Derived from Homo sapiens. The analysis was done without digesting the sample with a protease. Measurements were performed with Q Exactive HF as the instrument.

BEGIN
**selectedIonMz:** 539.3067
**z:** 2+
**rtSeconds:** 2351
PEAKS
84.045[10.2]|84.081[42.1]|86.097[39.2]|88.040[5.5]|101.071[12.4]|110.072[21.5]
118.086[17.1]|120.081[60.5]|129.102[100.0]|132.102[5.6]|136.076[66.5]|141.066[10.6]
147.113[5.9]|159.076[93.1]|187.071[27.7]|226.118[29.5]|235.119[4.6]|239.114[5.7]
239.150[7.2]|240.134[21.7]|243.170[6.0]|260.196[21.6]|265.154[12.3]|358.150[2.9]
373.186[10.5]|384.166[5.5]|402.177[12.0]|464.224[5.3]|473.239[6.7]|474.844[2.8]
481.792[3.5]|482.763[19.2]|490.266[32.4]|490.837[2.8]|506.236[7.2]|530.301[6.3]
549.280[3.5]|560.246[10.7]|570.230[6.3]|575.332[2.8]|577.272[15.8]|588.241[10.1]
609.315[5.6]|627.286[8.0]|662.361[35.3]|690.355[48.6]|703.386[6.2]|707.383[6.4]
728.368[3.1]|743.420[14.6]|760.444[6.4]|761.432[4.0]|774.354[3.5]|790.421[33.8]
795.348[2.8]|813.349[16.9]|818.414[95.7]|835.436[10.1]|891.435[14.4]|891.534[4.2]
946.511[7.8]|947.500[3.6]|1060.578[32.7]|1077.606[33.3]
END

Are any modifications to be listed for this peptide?
No, none.

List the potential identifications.
DAYRALQKL - 0.99

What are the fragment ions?
84.05 → Q-17 immonium
84.08 → K-17 immonium
86.10 → L/I immonium
88.04 → a(1)
101.07 → Q immonium
132.10 → y(1)
136.08 → Y immonium
159.08 → a(2)
187.07 → b(2)
243.17 → y(2)-17
260.20 → y(2)
481.79 → y(8)^2
506.24 → b(4)
530.30 → p-18^2
549.28 → a(5)
560.25 → b(5)-17
577.27 → b(5)
662.36 → a(6)
690.36 → b(6)
790.42 → a(7)
818.41 → b(7)
891.53 → y(7)
946.51 → b(8)
1077.61 → p

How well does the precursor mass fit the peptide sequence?
m/z (calc) = 539.3062; error = +0.9 ppm.